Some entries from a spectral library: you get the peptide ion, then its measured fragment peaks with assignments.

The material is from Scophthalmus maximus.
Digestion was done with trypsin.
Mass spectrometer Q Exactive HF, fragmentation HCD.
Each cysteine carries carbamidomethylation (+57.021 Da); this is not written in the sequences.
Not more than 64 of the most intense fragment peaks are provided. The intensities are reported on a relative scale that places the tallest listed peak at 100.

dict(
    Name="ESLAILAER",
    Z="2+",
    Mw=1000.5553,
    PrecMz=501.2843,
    mz=[110.0711, 120.0807, 126.0543, 129.1022, 130.0862, 136.0756, 147.1127, 157.1336, 158.1003, 171.0762, 173.1284, 175.1188, 185.1294, 185.1647, 189.0866, 199.0712, 201.1236, 203.1212, 213.1600, 217.0823, 229.1199, 231.1165, 266.1498, 272.1630, 282.1826, 284.1612, 294.1440, 301.1879, 304.1625, 305.6991, 312.1552, 330.1667, 354.2265, 355.1976, 358.1712, 375.1981, 383.1926, 399.1891, 401.2041, 416.2613, 437.2195, 488.2830, 496.2769, 513.3404, 527.2798, 584.2864, 588.3085, 601.3665, 610.3925, 641.3046, 672.4034, 697.3863, 701.3972, 706.3632, 707.4477, 752.3351, 770.3466, 785.4900, 788.4266, 796.4601, 869.4189, 872.5237, 901.5129, 980.4813],
    rel_int=[6, 17, 6, 29, 4, 9, 9, 12, 22, 8, 14, 36, 8, 28, 8, 17, 15, 100, 11, 14, 4, 19, 10, 4, 4, 4, 12, 4, 5, 7, 39, 8, 26, 6, 4, 30, 33, 5, 10, 7, 7, 100, 5, 14, 4, 4, 19, 78, 37, 34, 77, 31, 6, 8, 33, 12, 90, 25, 42, 19, 19, 4, 4, 8],
    assignment=["", "", "", "", "", "", "", "", "", "", "", "y1", "", "", "a2", "b2-H2O", "", "", "", "b2", "", "", "", "int. SLA", "", "", "", "y5^2+", "y2", "", "b3-H2O", "b3", "", "", "y3-NH3", "y3", "b4-H2O", "", "b4", "", "", "y4", "b5-H2O", "", "", "", "", "y5", "", "", "y6", "", "", "", "", "", "", "y7", "", "", "", "y8", "", ""]
)
Confidence: 0.99

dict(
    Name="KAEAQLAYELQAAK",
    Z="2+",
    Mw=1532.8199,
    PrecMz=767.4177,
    mz=[120.0809, 129.1024, 130.0871, 136.0763, 147.1126, 175.1206, 182.0822, 200.1388, 201.1246, 216.0992, 218.1502, 228.1361, 233.1651, 242.1151, 261.1621, 272.1267, 289.1873, 311.1743, 329.1846, 331.1998, 400.2223, 530.3354, 593.2778, 641.3663, 643.8063, 659.3715, 703.3933, 708.3083, 712.4087, 735.3842, 735.8716, 757.8860, 758.3902, 758.9006, 822.4396, 855.3668, 875.4747, 881.4714, 893.4696, 894.4880, 946.4549, 947.4534, 948.4760, 995.4691, 1004.5107, 1006.5601, 1045.5364, 1046.5280, 1059.4047, 1096.4877, 1117.5869, 1134.6266, 1160.5045, 1174.6113, 1175.5939, 1205.6582, 1206.6771, 1210.5282, 1245.6665, 1274.5166, 1286.6147, 1334.6980, 1405.7266, 1406.7548],
    rel_int=[52, 100, 19, 18, 37, 22, 16, 23, 22, 13, 25, 13, 64, 12, 21, 13, 26, 13, 17, 15, 14, 17, 21, 22, 20, 17, 13, 17, 17, 21, 14, 13, 27, 36, 45, 25, 20, 17, 67, 18, 23, 34, 14, 17, 30, 34, 15, 28, 32, 15, 24, 19, 16, 21, 18, 25, 14, 13, 18, 38, 13, 33, 31, 19],
    assignment=["", "y1-H2O", "y1-NH3", "Y immonium", "y1", "", "", "b2", "y2-NH3", "", "y2", "", "", "", "", "int. AEA", "y3", "b3-H2O", "b3", "", "b4", "y5", "", "b6", "", "y6", "", "", "b7", "", "", "", "", "parent-NH3^2+", "y7", "", "b8", "", "y8", "", "", "", "", "", "b9", "y9", "", "", "", "", "b10", "y10", "", "", "", "y11", "", "", "b11", "", "", "y12", "y13", ""]
)
Confidence: 0.99

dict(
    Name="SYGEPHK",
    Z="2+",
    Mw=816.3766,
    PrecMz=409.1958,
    mz=[110.0710, 129.0670, 129.1019, 130.0862, 136.0757, 143.1179, 147.1125, 157.1337, 160.0504, 166.0606, 173.1292, 175.1191, 178.0866, 185.1283, 193.0969, 200.1395, 201.1240, 207.1235, 223.0865, 223.1079, 225.9560, 225.9820, 229.1188, 235.1194, 237.4710, 249.1593, 251.1030, 253.1299, 261.0872, 262.1504, 266.1599, 271.1400, 284.1711, 300.6155, 352.6740, 357.6707, 363.2148, 365.6791, 377.1746, 381.2250, 386.2003, 392.1691, 393.1870, 421.1833, 439.1928, 470.2473, 490.2610, 491.2363, 505.2355, 541.2740, 549.2786, 559.2477, 567.2883, 577.2920, 589.3316, 591.2672, 634.2750, 672.3313, 690.3728, 704.3451, 705.3217, 714.3391, 730.3598, 747.4017],
    rel_int=[6, 2, 10, 5, 20, 5, 8, 9, 2, 2, 2, 5, 4, 4, 2, 4, 8, 2, 2, 100, 2, 2, 3, 12, 1, 2, 8, 3, 3, 2, 2, 3, 4, 2, 2, 2, 5, 9, 2, 29, 1, 2, 2, 5, 2, 2, 3, 2, 2, 5, 5, 2, 59, 13, 5, 6, 11, 6, 3, 3, 5, 5, 6, 5],
    assignment=["H immonium", "", "y1-H2O", "y1-NH3", "Y immonium", "", "y1", "", "", "", "", "", "", "", "", "", "", "int. PH-CO", "", "a2", "", "", "", "int. PH", "", "", "b2", "", "", "", "y2-H2O", "", "y2", "", "", "", "y3-H2O", "y6^2+", "", "y3", "", "", "", "int. GEPH", "", "", "", "", "", "", "y5-H2O", "", "y5", "", "", "", "", "", "", "", "", "", "y6", ""]
)
Confidence: 0.99

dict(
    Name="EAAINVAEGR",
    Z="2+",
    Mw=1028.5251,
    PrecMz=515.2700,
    mz=[110.0713, 110.0803, 115.0870, 120.0809, 129.1028, 136.0757, 143.1182, 147.1130, 155.0815, 157.1334, 158.0929, 173.0923, 175.1191, 183.0767, 185.1285, 185.1653, 186.1245, 193.1085, 201.0872, 213.1611, 214.1195, 226.1183, 228.1352, 232.1406, 241.1118, 254.1141, 269.1071, 270.1823, 272.1243, 299.1721, 303.2035, 339.2026, 341.2565, 357.2119, 361.1840, 367.1982, 369.2507, 371.1982, 379.7133, 380.1420, 385.2096, 432.1443, 432.2206, 436.2188, 481.2420, 482.2329, 506.2460, 531.2886, 580.3118, 581.3068, 628.3049, 632.3522, 645.3315, 656.2976, 657.3090, 741.3923, 758.4151, 761.3979, 761.5641, 769.3808, 789.4025, 829.4541, 892.4385, 900.4714],
    rel_int=[24, 1, 2, 4, 2, 2, 3, 2, 5, 11, 2, 16, 6, 8, 4, 2, 3, 9, 20, 2, 3, 7, 7, 12, 2, 8, 8, 2, 22, 4, 3, 14, 3, 3, 8, 7, 2, 1, 2, 2, 2, 1, 40, 2, 3, 2, 2, 25, 5, 1, 10, 4, 100, 7, 2, 3, 24, 20, 2, 2, 2, 25, 17, 3],
    assignment=["", "", "", "", "", "", "", "", "", "int. AI-CO", "y1-NH3", "a2", "y1", "b2-H2O", "int. AI", "", "int. NV-CO", "", "b2", "", "int. NV", "", "int. IN", "y2", "", "b3-H2O", "", "", "b3", "int. AIN", "", "", "", "a4", "y3", "b4-H2O", "", "y7-NH3^2+", "y7^2+", "", "b4", "", "y4", "", "b5-H2O", "", "", "y5", "b6-H2O", "", "y6-NH3", "", "y6", "", "", "y7-NH3", "y7", "", "", "", "", "y8", "", ""]
)
Confidence: 0.99

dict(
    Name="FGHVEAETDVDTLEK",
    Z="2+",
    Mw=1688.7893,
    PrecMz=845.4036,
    mz=[110.0713, 120.0808, 129.1023, 130.0863, 138.0663, 138.8449, 147.1128, 195.0879, 209.1398, 222.0863, 237.1346, 239.1140, 258.1455, 276.1552, 304.1306, 314.1627, 324.1448, 326.1457, 342.1561, 389.2401, 413.2303, 422.2390, 437.1736, 441.2247, 455.1901, 490.2875, 542.2792, 570.2668, 605.3140, 641.3041, 642.2939, 649.8224, 651.2840, 700.3278, 704.3834, 743.3574, 770.3475, 771.8690, 795.8396, 814.3700, 819.4084, 827.8856, 836.3973, 836.9001, 837.3809, 843.4522, 871.3946, 920.4596, 986.4183, 1049.5006, 1085.4908, 1120.5376, 1200.5190, 1231.5764, 1237.5524, 1249.5800, 1283.5557, 1298.6376, 1301.5649, 1348.6455, 1366.5880, 1453.6285, 1543.6849, 1544.7052],
    rel_int=[49, 5, 12, 9, 4, 4, 21, 14, 10, 4, 15, 34, 11, 17, 5, 5, 6, 7, 100, 9, 21, 8, 6, 44, 8, 25, 5, 30, 12, 18, 9, 6, 7, 4, 15, 64, 13, 15, 5, 5, 10, 5, 16, 21, 18, 4, 5, 19, 13, 21, 9, 42, 12, 11, 30, 86, 5, 7, 7, 47, 7, 23, 7, 7],
    assignment=["H immonium", "F immonium", "y1-H2O", "y1-NH3", "", "", "y1", "int. GH", "int. HV-CO", "", "int. HV", "", "y2-H2O", "y2", "", "a3", "b3-H2O", "", "b3", "y3", "a4", "", "", "b4", "", "y4", "", "b5", "y5", "b6", "", "", "b12^2+", "", "y6", "y13^2+", "b7", "y14^2+", "", "", "y7", "", "parent-H2O^2+", "parent-H2O^2+ isotope", "", "", "b8", "y8", "b9", "y9", "b10", "y10", "b11", "y11-H2O", "", "y11", "b12-H2O", "", "b12", "y12", "", "", "b14", ""]
)
Confidence: 0.99

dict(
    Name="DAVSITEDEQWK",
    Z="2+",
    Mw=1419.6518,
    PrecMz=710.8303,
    mz=[126.1718, 129.1024, 136.0757, 147.1128, 159.0766, 173.1283, 175.1188, 177.1017, 187.0714, 187.1039, 199.1806, 200.1395, 201.1236, 203.0655, 227.1759, 241.1182, 249.1598, 258.1445, 276.1681, 282.1820, 286.1398, 298.1403, 319.1406, 333.1919, 355.1616, 366.1299, 369.1771, 373.1737, 387.2679, 444.2280, 451.2173, 461.2502, 468.2477, 471.7539, 479.2123, 590.2911, 702.3354, 705.3167, 706.3094, 707.2999, 747.3387, 758.4191, 820.3853, 834.3621, 845.4431, 876.4085, 877.4073, 878.4111, 924.4532, 935.4116, 942.5003, 976.4766, 977.4800, 988.4353, 1048.4963, 1055.5846, 1063.5077, 1064.5115, 1117.5212, 1135.5273, 1175.5428, 1192.5441, 1193.5538, 1194.5310],
    rel_int=[2, 2, 42, 4, 8, 4, 4, 2, 28, 4, 9, 5, 2, 5, 7, 3, 3, 3, 4, 2, 15, 2, 8, 6, 18, 37, 3, 8, 2, 2, 4, 2, 5, 21, 3, 3, 3, 7, 4, 4, 2, 2, 3, 13, 5, 6, 13, 13, 4, 48, 100, 2, 3, 5, 16, 3, 4, 6, 3, 50, 2, 4, 10, 9],
    assignment=["", "y1-H2O", "", "y1", "a2", "", "", "", "b2", "", "", "", "", "", "", "", "", "a3", "", "", "b3", "", "", "y2", "b4-H2O", "", "", "b4", "", "y3-NH3", "", "y3", "b5-H2O", "", "", "y4", "", "y5", "", "", "", "", "", "y6", "", "", "", "", "", "y7", "", "", "", "", "y8", "", "", "", "y9-H2O", "y9", "", "", "", ""]
)
Confidence: 0.99